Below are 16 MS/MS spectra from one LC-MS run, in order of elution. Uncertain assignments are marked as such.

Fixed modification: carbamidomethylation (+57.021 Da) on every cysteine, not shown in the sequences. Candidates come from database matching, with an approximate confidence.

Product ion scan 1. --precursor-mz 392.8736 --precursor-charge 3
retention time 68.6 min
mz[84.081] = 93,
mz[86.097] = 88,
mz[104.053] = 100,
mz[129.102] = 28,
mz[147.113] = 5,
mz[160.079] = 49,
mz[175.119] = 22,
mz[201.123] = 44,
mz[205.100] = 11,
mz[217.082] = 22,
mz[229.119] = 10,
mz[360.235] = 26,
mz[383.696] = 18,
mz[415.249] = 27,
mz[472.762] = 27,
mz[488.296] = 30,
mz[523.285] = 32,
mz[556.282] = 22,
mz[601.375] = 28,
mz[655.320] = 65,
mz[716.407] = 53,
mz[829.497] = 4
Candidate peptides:
  MTDLDLQGKR (firm)
Peaks accounted for: imm. K-NH3 84.081, imm. L/I 86.097, imm. M 104.053, y_1 175.119, internal DL-CO 201.123, a_2 205.100, internal TD 217.082, internal DL 229.119, y_3 360.235, y_7++ 415.249, y_8++ 472.762, y_4 488.296, y_9++ 523.285, y_5 601.375, y_6 716.407, y_7 829.497

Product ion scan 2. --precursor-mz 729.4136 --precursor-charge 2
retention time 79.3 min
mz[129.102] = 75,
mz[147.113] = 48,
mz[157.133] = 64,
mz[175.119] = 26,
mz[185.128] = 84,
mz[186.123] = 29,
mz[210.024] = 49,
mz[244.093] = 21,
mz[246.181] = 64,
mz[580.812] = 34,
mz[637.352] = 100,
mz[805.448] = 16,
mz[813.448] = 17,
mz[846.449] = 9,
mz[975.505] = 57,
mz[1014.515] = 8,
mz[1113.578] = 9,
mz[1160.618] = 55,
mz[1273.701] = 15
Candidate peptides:
  AIIGKEEGDTVVVK (firm)
Peaks accounted for: y_1-H2O 129.102, y_1 147.113, a_2 157.133, b_2 185.128, internal GK 186.123, y_2 246.181, y_11++ 580.812, y_12++ 637.352, y_8 846.449, y_9 975.505, b_10 1014.515, b_11 1113.578, y_11 1160.618, y_12 1273.701

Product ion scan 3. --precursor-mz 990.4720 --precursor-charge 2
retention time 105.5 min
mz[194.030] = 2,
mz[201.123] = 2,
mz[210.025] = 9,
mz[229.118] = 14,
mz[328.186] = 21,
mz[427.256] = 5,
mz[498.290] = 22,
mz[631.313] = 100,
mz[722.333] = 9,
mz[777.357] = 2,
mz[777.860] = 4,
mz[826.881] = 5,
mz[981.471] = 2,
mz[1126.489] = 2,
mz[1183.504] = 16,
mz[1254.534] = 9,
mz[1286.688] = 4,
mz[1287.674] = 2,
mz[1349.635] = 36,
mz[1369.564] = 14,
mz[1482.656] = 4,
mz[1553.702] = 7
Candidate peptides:
  DIVVAIDAGHGGEDPGASGSR (good)
Peaks accounted for: a_2 201.123, b_2 229.118, b_3 328.186, b_4 427.256, b_5 498.290, y_7 631.313, y_17++ 777.357, y_18++ 826.881, precursor-H2O++ 981.471, y_12 1126.489, y_13 1183.504, y_14 1254.534, b_14 1349.635, y_15 1369.564, y_16 1482.656, y_17 1553.702

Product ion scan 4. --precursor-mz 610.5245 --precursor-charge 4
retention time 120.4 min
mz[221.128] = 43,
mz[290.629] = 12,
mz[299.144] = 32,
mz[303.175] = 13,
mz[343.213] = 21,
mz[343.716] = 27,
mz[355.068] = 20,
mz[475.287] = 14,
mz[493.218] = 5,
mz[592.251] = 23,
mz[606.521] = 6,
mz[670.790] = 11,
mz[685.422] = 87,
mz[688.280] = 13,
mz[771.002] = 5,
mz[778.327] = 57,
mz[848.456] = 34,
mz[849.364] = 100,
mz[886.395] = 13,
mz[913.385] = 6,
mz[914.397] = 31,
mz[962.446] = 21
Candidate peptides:
  KAMEHAAEEEVDHLAWCEQR (good)
Peaks accounted for: b_5-NH3++ 290.629, b_5++ 299.144, y_2 303.175, b_13+++ 493.218, y_4 592.251, b_12++ 670.790, y_19+++ 771.002, y_5 778.327, y_6 849.364, y_14++ 886.395, y_15-NH3++ 913.385, y_7 962.446

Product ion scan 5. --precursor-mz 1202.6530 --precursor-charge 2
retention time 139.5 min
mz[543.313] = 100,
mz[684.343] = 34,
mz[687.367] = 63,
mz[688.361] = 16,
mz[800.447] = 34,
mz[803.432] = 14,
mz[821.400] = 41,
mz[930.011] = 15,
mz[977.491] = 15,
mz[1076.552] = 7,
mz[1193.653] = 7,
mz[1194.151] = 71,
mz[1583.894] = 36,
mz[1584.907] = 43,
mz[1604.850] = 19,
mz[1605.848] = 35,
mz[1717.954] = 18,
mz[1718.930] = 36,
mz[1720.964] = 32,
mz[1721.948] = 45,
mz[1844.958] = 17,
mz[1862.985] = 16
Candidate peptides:
  TGGAFLHHGVVTSGALVIGSPVEAK (good)
Peaks accounted for: y_5 543.313, b_7 684.343, y_7 687.367, y_8 800.447, b_8 821.400, b_10 977.491, b_11 1076.552, precursor-H2O++ 1193.653, y_17 1583.894, y_17 13C 1584.907, b_17 1604.850, b_17 13C 1605.848, y_18 1720.964

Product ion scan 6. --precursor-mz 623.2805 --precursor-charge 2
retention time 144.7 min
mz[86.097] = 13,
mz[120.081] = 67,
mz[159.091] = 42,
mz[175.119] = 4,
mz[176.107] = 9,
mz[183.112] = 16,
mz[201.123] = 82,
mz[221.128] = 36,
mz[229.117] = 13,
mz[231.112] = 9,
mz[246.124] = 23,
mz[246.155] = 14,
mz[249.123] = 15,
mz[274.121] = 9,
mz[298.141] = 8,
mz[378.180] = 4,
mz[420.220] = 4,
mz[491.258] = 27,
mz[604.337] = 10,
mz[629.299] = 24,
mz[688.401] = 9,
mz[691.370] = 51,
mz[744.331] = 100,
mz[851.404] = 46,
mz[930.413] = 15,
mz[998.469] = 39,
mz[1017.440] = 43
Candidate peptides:
  EVSWDGSFYR (firm)
Peaks accounted for: imm. F 120.081, imm. W 159.091, y_1 175.119, a_2 201.123, b_2 229.117, b_3-H2O 298.141, y_5 629.299, y_6 744.331, y_7 930.413, y_8 1017.440

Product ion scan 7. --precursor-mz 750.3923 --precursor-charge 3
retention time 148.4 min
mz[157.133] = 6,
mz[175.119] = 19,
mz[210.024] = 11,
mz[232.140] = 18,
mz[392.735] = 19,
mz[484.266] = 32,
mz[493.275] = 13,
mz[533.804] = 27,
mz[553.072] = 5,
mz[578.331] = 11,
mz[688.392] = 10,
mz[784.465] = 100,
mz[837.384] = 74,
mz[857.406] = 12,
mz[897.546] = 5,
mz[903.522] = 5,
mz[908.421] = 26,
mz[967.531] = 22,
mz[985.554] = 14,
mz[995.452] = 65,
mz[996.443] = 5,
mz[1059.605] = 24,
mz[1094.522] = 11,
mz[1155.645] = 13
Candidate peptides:
  AIARFEPVTVAVSAGQYENAR (good)
Peaks accounted for: a_2 157.133, y_1 175.119, b_9-H2O++ 484.266, b_9++ 493.275, b_10-H2O++ 533.804, b_11++ 578.331, y_7 837.384, y_8 908.421, b_9-H2O 967.531, b_9 985.554, y_9 995.452, y_10 1094.522, b_11 1155.645

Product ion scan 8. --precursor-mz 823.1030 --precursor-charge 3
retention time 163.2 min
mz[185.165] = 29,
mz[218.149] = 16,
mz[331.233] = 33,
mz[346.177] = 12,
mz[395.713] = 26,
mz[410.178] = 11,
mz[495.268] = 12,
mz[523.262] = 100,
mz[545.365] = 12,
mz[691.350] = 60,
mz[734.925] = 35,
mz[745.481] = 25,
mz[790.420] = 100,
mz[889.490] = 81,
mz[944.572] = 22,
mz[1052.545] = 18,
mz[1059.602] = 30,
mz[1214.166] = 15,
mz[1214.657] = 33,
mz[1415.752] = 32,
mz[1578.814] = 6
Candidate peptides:
  HSANIPAVVYGGNQDAQSLTILAK (firm)
Peaks accounted for: y_2 218.149, y_3 331.233, b_7++ 346.177, b_8++ 395.713, b_4 410.178, a_5 495.268, b_5 523.262, y_5 545.365, b_7 691.350, y_7 745.481, b_8 790.420, b_9 889.490, y_9 944.572, b_10 1052.545, y_10 1059.602, y_14 1415.752, y_15 1578.814

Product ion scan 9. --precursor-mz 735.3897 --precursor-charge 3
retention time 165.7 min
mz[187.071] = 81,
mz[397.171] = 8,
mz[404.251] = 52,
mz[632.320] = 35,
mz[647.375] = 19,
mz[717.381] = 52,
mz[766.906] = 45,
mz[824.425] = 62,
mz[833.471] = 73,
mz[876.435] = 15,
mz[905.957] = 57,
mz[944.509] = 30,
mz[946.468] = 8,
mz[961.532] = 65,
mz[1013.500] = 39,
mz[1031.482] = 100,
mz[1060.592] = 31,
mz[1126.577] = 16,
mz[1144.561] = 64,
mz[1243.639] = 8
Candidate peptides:
  KALAQMSADDIVQSVKDSGLK (good)
Peaks accounted for: internal AD 187.071, y_4 404.251, y_6 647.375, y_8 833.471, y_9-NH3 944.509, y_18++ 946.468, y_9 961.532, b_10 1031.482, y_10 1060.592, b_11-H2O 1126.577, b_11 1144.561, b_12 1243.639

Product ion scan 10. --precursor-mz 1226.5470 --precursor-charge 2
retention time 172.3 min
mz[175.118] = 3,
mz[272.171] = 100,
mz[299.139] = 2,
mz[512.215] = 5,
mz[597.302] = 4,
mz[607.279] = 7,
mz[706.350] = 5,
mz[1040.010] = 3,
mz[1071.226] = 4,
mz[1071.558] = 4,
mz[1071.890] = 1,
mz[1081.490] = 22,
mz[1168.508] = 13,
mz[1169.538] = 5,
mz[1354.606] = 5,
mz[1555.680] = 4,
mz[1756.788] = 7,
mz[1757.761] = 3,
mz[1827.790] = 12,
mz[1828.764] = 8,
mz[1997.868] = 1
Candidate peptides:
  YYQGIASNNSWSPYDVYGDPR (firm)
Peaks accounted for: y_1 175.118, y_2 272.171, a_2 299.139, b_4 512.215, y_5 607.279, y_6 706.350, y_9 1081.490, y_10 1168.508, y_11 1354.606, y_13 1555.680, y_16 1827.790, b_16-NH3 1828.764, y_18 1997.868

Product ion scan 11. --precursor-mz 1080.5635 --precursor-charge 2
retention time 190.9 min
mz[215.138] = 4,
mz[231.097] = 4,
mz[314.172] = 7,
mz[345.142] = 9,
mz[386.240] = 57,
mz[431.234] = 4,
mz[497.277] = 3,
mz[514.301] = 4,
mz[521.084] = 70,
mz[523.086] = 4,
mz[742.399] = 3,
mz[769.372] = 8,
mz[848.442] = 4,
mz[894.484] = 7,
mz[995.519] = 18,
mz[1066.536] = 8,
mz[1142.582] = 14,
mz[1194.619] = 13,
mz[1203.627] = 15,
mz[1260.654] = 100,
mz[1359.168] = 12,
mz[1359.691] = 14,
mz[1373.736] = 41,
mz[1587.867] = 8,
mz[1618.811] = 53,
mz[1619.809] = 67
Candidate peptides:
  TENLDTLIGGQYLEVQPAAK (fair)
  TENLDTLIGGQYIEVQPAAK (speculative)
Leucine and isoleucine cannot be told apart here.
Peaks accounted for (first sequence): internal TL 215.138, b_2 231.097, b_3 345.142, y_4 386.240, y_5-NH3 497.277, y_5 514.301, y_7 742.399, b_7-H2O 769.372, b_11 1142.582, y_11 1203.627, y_12 1260.654, y_13 1373.736, y_15 1587.867

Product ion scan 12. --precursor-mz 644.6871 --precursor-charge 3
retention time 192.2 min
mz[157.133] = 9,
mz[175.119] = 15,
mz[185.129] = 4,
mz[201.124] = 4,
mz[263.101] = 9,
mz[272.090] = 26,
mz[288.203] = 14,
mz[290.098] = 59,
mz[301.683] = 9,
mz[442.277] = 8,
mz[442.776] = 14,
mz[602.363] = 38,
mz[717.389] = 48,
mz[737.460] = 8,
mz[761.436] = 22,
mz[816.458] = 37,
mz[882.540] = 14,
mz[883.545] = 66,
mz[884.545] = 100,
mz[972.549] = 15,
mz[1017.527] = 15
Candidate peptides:
  FDIEKDVLGVVDGKEIR (firm)
Peaks accounted for: y_1 175.119, b_2 263.101, y_2 288.203, y_5++ 301.683, y_5 602.363, y_6 717.389, y_7 816.458, y_9 972.549, b_9 1017.527

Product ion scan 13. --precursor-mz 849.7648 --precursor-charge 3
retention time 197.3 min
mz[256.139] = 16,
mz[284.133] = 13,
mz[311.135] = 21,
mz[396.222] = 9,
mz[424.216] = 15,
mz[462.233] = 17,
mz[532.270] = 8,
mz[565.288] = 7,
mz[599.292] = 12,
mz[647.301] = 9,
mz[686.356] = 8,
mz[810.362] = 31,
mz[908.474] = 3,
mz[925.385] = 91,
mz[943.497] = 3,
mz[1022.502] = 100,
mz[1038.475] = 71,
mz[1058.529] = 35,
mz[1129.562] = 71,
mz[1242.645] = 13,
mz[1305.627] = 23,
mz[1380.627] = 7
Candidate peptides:
  [-17.0265]-QQAIYAHLNPWIADGSIHAVTMK (good)
Peaks accounted for: b_3 311.135, a_4 396.222, b_4 424.216, y_5-NH3 532.270, y_11++ 565.288, y_6 686.356, b_8 908.474, y_9 943.497, b_9 1022.502, y_10 1058.529, y_11 1129.562, y_12 1242.645, b_11 1305.627

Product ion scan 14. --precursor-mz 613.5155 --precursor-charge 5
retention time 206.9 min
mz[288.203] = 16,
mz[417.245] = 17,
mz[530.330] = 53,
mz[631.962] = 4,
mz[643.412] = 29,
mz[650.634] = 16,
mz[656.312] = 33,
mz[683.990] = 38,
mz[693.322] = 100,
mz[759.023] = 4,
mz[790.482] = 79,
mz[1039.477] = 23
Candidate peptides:
  RQDLDVLCEHGIGHFDGQPVFLLELR (good)
Peaks accounted for: y_2 288.203, y_3 417.245, y_4 530.330, y_5 643.412, b_17+++ 650.634, b_18+++ 693.322, y_6 790.482, b_18++ 1039.477

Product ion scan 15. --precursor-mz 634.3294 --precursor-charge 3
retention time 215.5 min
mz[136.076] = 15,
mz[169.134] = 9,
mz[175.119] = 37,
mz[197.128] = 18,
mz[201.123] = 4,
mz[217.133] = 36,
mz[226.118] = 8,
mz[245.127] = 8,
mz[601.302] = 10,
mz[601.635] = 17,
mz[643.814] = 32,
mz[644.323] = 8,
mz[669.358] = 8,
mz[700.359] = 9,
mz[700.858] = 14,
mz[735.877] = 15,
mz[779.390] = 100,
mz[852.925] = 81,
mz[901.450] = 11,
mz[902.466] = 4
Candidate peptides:
  VPFSAIGAWYYSLRDR (fair)
  VPFSALGAWYYSLRDR (speculative)
Leucine and isoleucine cannot be told apart here.
Peaks accounted for (first sequence): imm. Y 136.076, a_2 169.134, y_1 175.119, b_2 197.128, internal SL 201.123, internal PF-CO 217.133, internal PF 245.127, y_15+++ 601.302, y_15+++ 13C 601.635, y_10++ 643.814, y_11++ 700.359, y_11++ 13C 700.858, y_12++ 735.877, y_13++ 779.390, y_14++ 852.925, y_15++ 901.450

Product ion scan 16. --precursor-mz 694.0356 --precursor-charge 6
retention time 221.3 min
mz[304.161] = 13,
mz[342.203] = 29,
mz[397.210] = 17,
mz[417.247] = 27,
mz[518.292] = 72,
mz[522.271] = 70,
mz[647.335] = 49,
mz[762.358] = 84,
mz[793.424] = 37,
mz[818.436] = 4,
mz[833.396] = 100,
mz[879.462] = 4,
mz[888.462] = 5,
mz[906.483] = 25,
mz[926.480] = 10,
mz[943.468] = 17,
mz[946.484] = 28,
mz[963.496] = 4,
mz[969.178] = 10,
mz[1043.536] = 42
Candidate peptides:
  VLELANDKFQLGFSLAHDVIGGAAIDKHGVPLADETLER (good)
Peaks accounted for: y_2 304.161, b_3 342.203, internal PLAD 397.210, y_3 417.247, y_4 518.292, y_9++ 522.271, y_5 647.335, y_6 762.358, y_7 833.396, y_8 946.484, y_28+++ 963.496, y_9 1043.536

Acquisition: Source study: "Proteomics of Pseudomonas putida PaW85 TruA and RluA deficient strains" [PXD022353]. Organism(s): Pseudomonas putida KT2440. Recorded for this sample: strain: PaW85 (KT2440 isogenic); material: whole cells; genotype: rluA deletion; medium: M9 glucose + casamino acids; time: mid-log phase. The protease used was trypsin. Measurements were performed with LTQ Orbitrap XL as the instrument.